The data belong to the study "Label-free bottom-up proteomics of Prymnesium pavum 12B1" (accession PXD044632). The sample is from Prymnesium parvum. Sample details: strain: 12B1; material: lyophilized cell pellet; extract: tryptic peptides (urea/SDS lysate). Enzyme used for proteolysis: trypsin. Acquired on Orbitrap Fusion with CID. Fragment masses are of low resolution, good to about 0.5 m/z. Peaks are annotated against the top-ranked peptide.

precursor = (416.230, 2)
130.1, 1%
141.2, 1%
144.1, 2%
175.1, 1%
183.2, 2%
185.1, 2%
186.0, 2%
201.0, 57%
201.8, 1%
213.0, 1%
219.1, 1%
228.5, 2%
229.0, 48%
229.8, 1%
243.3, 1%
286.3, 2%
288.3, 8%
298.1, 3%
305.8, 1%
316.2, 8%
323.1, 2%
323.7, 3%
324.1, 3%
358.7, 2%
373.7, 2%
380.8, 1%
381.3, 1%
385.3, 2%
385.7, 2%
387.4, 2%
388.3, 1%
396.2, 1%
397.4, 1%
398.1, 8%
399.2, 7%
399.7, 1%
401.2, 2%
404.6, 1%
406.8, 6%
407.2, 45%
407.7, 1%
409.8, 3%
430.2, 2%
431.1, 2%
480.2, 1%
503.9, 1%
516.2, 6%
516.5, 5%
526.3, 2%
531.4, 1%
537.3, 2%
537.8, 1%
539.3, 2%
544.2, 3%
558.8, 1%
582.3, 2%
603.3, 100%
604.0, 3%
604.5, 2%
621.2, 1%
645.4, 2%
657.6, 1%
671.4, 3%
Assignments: 401.2 (y3), 603.3 (y5), 229.0 (b2), 316.2 (b3), 431.1 (b4), 544.2 (b5), 298.1 (b3-H2O), 201.0 (a2), 407.2 (p-H2O 2+)
Proposed sequence: DLSDLLR
Match confidence: 0.98
Modified residues: none; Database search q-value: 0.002; Species: Prymnesium parvum; Observed mass: 830.445 Da